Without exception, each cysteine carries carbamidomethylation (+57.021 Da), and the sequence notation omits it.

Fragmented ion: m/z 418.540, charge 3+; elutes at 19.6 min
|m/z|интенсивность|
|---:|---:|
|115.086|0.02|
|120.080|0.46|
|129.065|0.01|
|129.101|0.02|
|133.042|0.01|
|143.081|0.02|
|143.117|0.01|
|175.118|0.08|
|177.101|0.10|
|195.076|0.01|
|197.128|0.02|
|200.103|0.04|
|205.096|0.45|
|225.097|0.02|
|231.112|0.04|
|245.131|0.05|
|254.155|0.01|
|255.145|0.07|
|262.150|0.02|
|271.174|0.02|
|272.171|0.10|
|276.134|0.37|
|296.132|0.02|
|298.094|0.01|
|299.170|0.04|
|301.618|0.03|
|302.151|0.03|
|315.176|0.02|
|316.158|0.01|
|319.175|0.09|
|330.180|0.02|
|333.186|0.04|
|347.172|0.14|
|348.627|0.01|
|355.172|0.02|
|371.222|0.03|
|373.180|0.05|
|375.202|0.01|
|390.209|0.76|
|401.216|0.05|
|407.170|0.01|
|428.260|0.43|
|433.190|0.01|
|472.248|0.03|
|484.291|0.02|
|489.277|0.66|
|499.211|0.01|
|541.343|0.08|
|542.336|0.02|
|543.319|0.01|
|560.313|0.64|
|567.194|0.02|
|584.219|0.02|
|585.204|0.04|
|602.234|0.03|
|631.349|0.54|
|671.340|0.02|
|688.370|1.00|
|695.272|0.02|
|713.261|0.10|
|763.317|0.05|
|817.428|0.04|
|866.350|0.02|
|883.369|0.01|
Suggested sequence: GTHCEQIGVPR (very likely, 90%)
PTMs: only the fixed ones
Monoisotopic mass: 1252.5983 Da
Explained intensity: 14%
Bonds covered: 7 of 10
Residues whose order the peaks leave open: G1-H3, C4-E5
Assigned peaks:
  133.042 Imm-C(cam)
  175.118 y1
  255.145 y2-NH3
  271.174 y5++
  272.171 y2
  296.132 b3
  348.627 b6-NH3++
  428.260 y4
  541.343 y5
  567.194 b5-H2O
  585.204 b5
  713.261 b6
  866.350 b8-NH3
  883.369 b8
Probably co-isolated: FGAAVGASR (2+, m/z 418.22): b2 205.096, y2 262.150, b3 276.134, y3 333.186, b4 347.172, y4 390.209, y5 489.277, y6 560.313, y7 631.349, y8 688.370

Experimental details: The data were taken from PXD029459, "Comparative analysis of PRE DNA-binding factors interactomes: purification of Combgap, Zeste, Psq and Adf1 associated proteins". organism=Drosophila melanogaster. Digestion enzyme: trypsin. Source instrument: Orbitrap Fusion Lumos.